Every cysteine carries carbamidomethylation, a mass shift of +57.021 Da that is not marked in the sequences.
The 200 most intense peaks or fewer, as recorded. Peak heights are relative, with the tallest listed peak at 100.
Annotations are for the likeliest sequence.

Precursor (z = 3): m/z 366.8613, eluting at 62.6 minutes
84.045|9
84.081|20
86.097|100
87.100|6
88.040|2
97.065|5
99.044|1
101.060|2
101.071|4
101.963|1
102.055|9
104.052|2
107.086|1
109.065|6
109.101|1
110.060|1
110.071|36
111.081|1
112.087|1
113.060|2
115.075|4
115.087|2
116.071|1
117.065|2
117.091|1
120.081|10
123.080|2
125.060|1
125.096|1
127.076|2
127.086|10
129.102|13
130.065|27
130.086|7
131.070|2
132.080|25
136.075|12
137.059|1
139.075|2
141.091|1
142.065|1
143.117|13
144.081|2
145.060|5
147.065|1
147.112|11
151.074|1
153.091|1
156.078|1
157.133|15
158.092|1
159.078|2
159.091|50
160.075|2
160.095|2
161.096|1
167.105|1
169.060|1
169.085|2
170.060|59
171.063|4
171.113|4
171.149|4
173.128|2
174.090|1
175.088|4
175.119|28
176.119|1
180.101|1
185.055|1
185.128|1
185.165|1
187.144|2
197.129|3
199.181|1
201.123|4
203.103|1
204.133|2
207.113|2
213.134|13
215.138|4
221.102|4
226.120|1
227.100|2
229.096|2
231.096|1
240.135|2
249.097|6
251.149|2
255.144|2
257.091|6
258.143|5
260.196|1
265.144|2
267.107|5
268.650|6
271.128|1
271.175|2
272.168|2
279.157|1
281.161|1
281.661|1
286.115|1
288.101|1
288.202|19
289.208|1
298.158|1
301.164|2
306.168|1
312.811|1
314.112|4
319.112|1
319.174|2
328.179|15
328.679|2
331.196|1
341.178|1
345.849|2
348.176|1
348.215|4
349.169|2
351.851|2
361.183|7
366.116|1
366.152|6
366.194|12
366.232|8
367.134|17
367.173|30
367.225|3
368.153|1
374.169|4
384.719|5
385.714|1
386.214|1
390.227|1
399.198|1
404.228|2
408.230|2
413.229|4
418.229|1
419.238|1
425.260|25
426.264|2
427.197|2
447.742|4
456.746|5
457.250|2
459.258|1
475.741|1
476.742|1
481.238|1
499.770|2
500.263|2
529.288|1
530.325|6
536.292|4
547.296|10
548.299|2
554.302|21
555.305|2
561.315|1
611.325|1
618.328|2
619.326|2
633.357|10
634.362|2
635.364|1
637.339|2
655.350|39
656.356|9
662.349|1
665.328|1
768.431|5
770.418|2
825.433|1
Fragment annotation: {"175.12": "y1 +R", "288.20": "y2 +I", "425.26": "y3 +H", "213.13": "y3++", "554.30": "y4 +E", "655.35": "y5 +T", "328.18": "y5++", "768.43": "y6 +L", "384.72": "y6++", "413.23": "y7++ +G", "456.75": "y8++ +S", "158.09": "y1-NH3", "271.18": "y2-NH3", "408.23": "y3-NH3", "536.29": "y4-H2O", "268.65": "y4-H2O++", "637.34": "y5-H2O", "319.17": "y5-H2O++", "404.23": "y7-H2O++", "447.74": "y8-H2O++", "361.18": "prec-NH3+++", "117.07": "int. SG-CO", "143.12": "int. GL-CO", "145.06": "int. SG", "171.11": "int. GL", "187.14": "int. LT-CO", "197.13": "int. LT-H2O", "203.10": "int. TE-CO", "215.14": "int. LT", "231.10": "int. TE", "240.14": "int. SGL-H2O", "249.10": "int. EH-H2O", "251.15": "int. HI", "258.14": "int. SGL", "267.11": "int. EH", "368.15": "int. TEH", "481.24": "int. LTEH", "84.05": "E-H2O immonium", "86.10": "L/I immonium", "102.06": "E immonium", "110.07": "H immonium", "112.09": "R-NH3 immonium", "159.09": "W immonium", "87.10": "L/I immonium M+1", "160.10": "W immonium M+1", "289.21": "y2 M+1", "328.68": "y5++ M+1", "426.26": "y3 M+1", "457.25": "y8++ M+1", "555.31": "y4 M+1", "656.36": "y5 M+1"}
Assignment: WSGLTEHIR
Conf.: 0.99
Modifications: none; Formula: C49H75N15O14; Calculated monoisotopic mass: 1097.5618 Da; Mass error: +0.3 ppm; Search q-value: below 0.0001; Protein's organism: Mus musculus; Order not fixed by the main ion series: none

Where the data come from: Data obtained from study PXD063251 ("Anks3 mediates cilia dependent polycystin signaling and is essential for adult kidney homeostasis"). Source organism: Mus musculus. Conditions of this sample: strain: Pkd1 flox/flox; Pax8rtTA; TetOCre; material: primary kidney cell culture; extract: anti-Anks3 immunoprecipitate, 75 kDa gel band. Proteolysis was carried out with trypsin. The data come from Q Exactive Plus.